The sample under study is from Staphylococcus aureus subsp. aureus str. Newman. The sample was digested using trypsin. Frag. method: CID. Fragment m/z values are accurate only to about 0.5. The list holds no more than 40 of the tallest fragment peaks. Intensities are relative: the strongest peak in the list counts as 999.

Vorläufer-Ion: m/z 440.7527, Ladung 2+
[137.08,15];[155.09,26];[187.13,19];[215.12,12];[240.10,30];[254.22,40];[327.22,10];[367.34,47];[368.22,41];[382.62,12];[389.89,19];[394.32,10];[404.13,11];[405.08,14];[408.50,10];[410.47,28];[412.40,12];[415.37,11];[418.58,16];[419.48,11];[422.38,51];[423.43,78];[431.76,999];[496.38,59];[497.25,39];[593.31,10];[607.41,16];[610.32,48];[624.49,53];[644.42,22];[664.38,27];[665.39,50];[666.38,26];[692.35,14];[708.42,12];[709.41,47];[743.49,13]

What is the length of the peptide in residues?
Residues: 7.

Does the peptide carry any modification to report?
Yes, it bears a heavy SILAC label on K7.

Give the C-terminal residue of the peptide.
Lysine, symbol K.

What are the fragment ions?
| m/z | ion |
|---|---|
| 155.09 | y1 +K[Label:13C(6)15N(2)] |
| 254.22 | y2 +V |
| 367.34 | y3 +I |
| 496.38 | y4 +E |
| 624.49 | y5 +Q |
| 240.10 | b2-NH3 |
| 610.32 | b5-NH3 |
| 709.41 | b6-NH3 |
| 431.76 | p-H2O++ |

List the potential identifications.
1. QQQEIVK[Label:13C(6)15N(2)] - high

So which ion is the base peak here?
The ion p-H2O++ gives the peak at m/z 431.76; it corresponds to the whole peptide after loss of water.

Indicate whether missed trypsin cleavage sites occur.
None present.

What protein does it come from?
Glucose-6-phosphate isomerase (pgi, A6QFH3), residues 22 to 28.

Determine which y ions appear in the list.
y1, y2, y3, y4 and y5.